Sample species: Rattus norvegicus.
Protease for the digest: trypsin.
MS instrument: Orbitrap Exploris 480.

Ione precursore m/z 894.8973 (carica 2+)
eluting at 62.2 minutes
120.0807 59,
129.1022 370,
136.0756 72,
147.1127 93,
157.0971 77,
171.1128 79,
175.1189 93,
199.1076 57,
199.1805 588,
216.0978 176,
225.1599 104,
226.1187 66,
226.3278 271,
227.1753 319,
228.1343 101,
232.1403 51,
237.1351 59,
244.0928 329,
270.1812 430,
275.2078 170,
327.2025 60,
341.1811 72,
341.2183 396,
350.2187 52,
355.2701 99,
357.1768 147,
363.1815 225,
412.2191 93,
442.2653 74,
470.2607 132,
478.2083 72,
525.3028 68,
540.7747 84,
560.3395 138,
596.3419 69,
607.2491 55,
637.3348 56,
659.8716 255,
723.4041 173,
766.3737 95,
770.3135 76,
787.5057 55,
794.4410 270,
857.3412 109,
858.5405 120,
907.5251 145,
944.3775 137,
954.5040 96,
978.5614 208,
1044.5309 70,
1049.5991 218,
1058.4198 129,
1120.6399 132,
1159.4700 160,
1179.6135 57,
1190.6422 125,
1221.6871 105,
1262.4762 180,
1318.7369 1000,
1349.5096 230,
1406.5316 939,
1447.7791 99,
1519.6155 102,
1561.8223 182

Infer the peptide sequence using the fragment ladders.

The precursor is at m/z 894.8973, its charge is 2+, and its neutral mass is 1787.780 Da.

y-ion ladder, read starting at the C-terminus, from H2O plus a proton (19.018):
y1 175.1189: +156.1011 = R
y2 232.1403: +57.0214 = G
y3 363.1815: +131.0412 = M
y4 478.2083: +115.0268 = D
y5 607.2491: +129.0408 = E
y6 770.3135: +163.0644 = Y
y7 857.3412: +87.0277 = S
y8 944.3775: +87.0363 = S
y9 1058.4198: +114.0423 = N
y10 1159.4700: +101.0502 = T
y11 1262.4762: +103.0062 = C
y12 1349.5096: +87.0334 = S
y13 1406.5316: +57.0220 = G
y14 1519.6155: +113.0839 = L/I
Last y ion to whole peptide (MH+): 269.17 = perhaps L/I + R (order unknown)

For the b series, read from the N-terminus and start from a proton (1.007):
b(n) 157.0971: +156.0898 = perhaps R, or G + V (order unknown)
b(n) 270.1812: +113.0841 = L/I

Putting the steps together: [gap 156.0898]LLGSCTNSSYEDMGR. This is not a full sequence. Each L may be isoleucine.

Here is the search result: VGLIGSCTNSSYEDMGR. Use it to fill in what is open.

VG weighs 156.090, for the gap of 156.0898.
Calculated mass 1787.782 Da; observed 1787.780 Da.

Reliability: near certain
Interpreted peaks:
mz,ion
1406.5316,y13
270.1812,b3
341.2183,int GLIG
129.1022,a2
1349.5096,y12
363.1815,y3
1262.4762,y11
1159.4700,y10
944.3775,y8
1058.4198,y9
857.3412,y7
1519.6155,y14
175.1189,y1
157.0971,b2
770.3135,y6
478.2083,y4
136.0756,imm(Y)
607.2491,y5
232.1403,y2